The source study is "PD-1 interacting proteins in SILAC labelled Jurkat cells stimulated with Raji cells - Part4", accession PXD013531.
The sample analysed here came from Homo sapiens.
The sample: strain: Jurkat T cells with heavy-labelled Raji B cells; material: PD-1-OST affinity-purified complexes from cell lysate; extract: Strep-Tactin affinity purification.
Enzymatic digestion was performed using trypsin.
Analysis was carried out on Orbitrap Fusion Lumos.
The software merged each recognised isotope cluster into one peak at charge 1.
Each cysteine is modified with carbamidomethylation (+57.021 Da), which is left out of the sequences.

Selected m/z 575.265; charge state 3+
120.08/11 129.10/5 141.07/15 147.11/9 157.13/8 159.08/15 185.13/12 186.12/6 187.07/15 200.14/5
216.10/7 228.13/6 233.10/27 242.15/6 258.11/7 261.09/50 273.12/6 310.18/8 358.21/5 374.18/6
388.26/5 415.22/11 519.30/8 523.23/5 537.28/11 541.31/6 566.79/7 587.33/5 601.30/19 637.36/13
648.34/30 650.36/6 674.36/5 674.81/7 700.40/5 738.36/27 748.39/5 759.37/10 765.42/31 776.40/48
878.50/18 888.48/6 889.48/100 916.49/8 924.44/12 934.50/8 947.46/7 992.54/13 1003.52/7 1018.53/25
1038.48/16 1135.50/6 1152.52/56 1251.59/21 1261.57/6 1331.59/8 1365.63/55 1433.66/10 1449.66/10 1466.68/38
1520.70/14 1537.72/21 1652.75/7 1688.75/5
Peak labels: 185.13 -> y1 +R(+10.01), 415.22 -> y3 +TE, 601.30 -> y4 +W, 738.36 -> y5 +H, 924.44 -> y6 +W, 1038.48 -> y7 +N, 1152.52 -> y8 +N, 1251.59 -> y9 +V, 1365.63 -> y10 +N, 1466.68 -> y11 +T, 1537.72 -> y12 +A, 1652.75 -> y13 +D, 187.07 -> b2 +AD, 258.11 -> b3 +A, 1135.50 -> y8-NH3, 674.81 -> y10-NH3^2, 1449.66 -> y11-NH3, 1520.70 -> y12-NH3, 159.08 -> a2
Proposed sequence: ADATNVNNWHWTER(+10.01) 99%
Formula: C68[13C]6H104N20[15N]4O24
Monoisotopic mass: 1722.7738 Da
Matched intensity: 38%
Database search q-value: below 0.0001
Organism: Homo sapiens
Observed mass: 1722.773 Da